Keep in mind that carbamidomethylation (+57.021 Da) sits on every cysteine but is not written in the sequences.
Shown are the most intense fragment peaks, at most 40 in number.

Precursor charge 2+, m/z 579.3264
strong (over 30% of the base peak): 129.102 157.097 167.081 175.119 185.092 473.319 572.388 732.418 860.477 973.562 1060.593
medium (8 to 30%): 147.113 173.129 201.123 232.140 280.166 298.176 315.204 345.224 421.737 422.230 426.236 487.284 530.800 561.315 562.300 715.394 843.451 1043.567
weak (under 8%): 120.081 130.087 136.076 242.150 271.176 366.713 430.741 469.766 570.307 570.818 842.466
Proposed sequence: PSLQCVKLGR - 99%
Elemental formula: C49H88N16O14S; Precursor mass error: -0.4 ppm; Share of listed intensity explained: 83%; Measured neutral mass: 1156.638 Da; Stretches of unproven order: none
Fragment assignments: 175.119 y1, 232.140 y2, 345.224 y3, 473.319 y4, 572.388 y5, 732.418 y6, 366.713 y6^2+, 860.477 y7, 430.741 y7^2+, 973.562 y8, 487.284 y8^2+, 1060.593 y9, 530.800 y9^2+, 185.092 b2, 298.176 b3, 426.236 b4, 715.394 y6-NH3, 843.451 y7-NH3, 422.230 y7-NH3^2+, 1043.567 y9-NH3, 167.081 b2-H2O, 280.166 b3-H2O, 157.097 a2, 570.818 p-NH3^2+, 173.129 int(SL-CO), 201.123 int(SL), 242.150 int(LQ)

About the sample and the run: Fragmentation method: HCD. Source: synthetic peptides.